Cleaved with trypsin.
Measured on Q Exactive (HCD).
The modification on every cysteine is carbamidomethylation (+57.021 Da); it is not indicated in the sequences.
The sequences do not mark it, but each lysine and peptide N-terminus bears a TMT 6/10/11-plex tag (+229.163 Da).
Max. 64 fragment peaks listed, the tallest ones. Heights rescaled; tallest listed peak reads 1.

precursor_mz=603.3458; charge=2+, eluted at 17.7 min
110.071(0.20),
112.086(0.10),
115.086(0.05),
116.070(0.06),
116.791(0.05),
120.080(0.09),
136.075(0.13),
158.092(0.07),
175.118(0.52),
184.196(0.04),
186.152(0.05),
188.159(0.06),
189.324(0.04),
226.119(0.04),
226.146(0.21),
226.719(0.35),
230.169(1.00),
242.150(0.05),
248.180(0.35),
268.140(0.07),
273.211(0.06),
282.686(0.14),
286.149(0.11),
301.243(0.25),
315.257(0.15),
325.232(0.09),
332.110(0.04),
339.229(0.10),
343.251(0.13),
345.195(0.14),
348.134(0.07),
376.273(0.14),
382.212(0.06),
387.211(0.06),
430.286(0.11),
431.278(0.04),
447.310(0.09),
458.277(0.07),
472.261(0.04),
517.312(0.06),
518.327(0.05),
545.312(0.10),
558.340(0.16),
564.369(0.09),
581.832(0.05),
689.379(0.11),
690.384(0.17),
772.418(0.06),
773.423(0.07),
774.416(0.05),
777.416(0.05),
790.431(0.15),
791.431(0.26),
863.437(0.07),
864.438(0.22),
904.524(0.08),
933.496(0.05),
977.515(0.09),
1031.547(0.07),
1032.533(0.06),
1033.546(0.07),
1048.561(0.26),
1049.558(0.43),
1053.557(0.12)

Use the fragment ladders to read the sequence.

Precursor neutral mass is 1204.677 Da (m/z 603.3458, charge state 2+).

y ions: C-terminus first, starting mass water plus a proton (19.018):
y1 175.118: +156.100 = R
y? 517.312: +342.194 = a gap (could be R + W, in either order)
y? 863.437: +346.125 = a gap (could be C(+57.02) + W, in either order)
What remains between the final y ion and the whole peptide (MH+)? 342.25 = L/I with the terminal +229.16

b ions: N-terminus first, starting mass one proton (1.007):
b1 343.251: +342.244 = L/I with the terminal +229.16
b2 430.286: +87.035 = S
b3 558.340: +128.054 = Q
b4 689.379: +131.039 = M
b5 790.431: +101.052 = T
MH+ minus water minus the last b ion: 397.24 = a stretch of undetermined residues

Across the two ladders, b 790.431 to the complement of y 175.118: 241.14 = a gap (could be L/I + Q, in either order)

These steps get as far as LSQMT[241.14 Da]R, leaving the gaps open. L = Leu or Ile.

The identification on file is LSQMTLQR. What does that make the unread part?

- LQ: calculated 241.143, observed 241.14
The whole peptide comes to 1204.680 Da, against 1204.677 measured.

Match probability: 99%
Labelled peaks: imm R-NH3 112.09, y1-NH3 158.09, y1 175.12, cleaved tag 230.17, y2-NH3 286.15, a1 315.26, b1 343.25, b2 430.29, y4 517.31, b3 558.34, b4 689.38, b5-H2O 772.42, b5 790.43, y7 863.44, b7 1031.55, b7 M+1 1032.53, b7 M+2 1033.55